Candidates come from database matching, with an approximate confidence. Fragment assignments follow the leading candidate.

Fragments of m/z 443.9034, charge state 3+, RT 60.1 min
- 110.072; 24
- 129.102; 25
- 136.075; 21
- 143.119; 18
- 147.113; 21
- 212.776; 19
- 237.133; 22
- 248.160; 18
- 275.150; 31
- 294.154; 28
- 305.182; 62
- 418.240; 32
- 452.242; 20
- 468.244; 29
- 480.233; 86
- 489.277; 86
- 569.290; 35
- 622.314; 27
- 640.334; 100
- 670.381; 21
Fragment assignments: 110.072 is imm. H | 129.102 is y1-H2O | 136.075 is imm. Y | 147.113 is y1 | 237.133 is b2 | 248.160 is y2 | 294.154 is b3 | 305.182 is y3 | 452.242 is a4 | 468.244 is y4 | 480.233 is b4 | 569.290 is y5 | 622.314 is y6-H2O | 640.334 is y6
Candidate: VHGWPLATYGTK 0.99
PTMs: none | Elemental formula: C63H92N16O16 | Calculated mass: 1328.6877 Da | Precursor mass error: +0.5 ppm

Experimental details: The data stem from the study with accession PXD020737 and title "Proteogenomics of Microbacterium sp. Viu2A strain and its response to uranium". Organism(s): Microbacterium sp. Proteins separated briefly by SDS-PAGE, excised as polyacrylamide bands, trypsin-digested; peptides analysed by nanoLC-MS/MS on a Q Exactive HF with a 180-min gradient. The sample: strain: Viu2A. Digested with trypsin. Acquisition was done on Q Exactive HF.